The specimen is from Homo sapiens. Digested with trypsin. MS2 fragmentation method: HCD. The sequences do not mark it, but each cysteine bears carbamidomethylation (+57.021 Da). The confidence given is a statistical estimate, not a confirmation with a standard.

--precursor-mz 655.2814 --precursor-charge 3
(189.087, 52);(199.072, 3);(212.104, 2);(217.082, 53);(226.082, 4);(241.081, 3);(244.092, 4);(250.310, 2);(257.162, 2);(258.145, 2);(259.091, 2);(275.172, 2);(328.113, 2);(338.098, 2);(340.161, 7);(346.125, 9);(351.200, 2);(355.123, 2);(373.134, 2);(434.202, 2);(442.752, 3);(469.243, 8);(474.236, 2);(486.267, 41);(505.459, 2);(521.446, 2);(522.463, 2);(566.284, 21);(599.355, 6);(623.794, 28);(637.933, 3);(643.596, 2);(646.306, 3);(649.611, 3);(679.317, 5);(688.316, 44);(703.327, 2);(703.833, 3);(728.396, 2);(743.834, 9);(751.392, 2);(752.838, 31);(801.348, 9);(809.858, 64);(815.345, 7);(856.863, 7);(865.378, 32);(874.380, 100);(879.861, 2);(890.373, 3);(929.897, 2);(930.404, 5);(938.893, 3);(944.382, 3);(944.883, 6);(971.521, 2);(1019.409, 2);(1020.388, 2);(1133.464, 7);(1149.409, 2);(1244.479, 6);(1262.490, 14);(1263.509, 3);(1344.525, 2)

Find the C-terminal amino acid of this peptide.
That is lysine (K).

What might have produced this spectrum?
- SEENEEDCSRELPNQK (very strong)

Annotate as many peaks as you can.
189.09  a2
199.07  b2-H2O
212.10  internal PN
217.08  b2
226.08  internal EN-H2O
241.08  internal EE-H2O
244.09  internal EN
257.16  y2-H2O
258.15  y2-NH3
259.09  internal EE
275.17  y2
328.11  b3-H2O
340.16  internal PNQ
346.13  b3
355.12  internal EEN-H2O
373.13  internal EEN
442.75  y7++
469.24  y4-NH3
486.27  y4
566.28  y9++
599.36  y5
623.79  y10++
649.61  precursor-NH3+++
679.32  y11-H2O++
688.32  y11++
728.40  y6
743.83  y12-H2O++
752.84  y12++
801.35  y13-NH3++
809.86  y13++
865.38  y14-H2O++
874.38  y14++
929.90  y15-H2O++
938.89  y15++
971.52  y8

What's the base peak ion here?
That's y14++ at m/z 874.380, in other words the last 14 residues (ENEEDCSRELPNQK), charge 2+.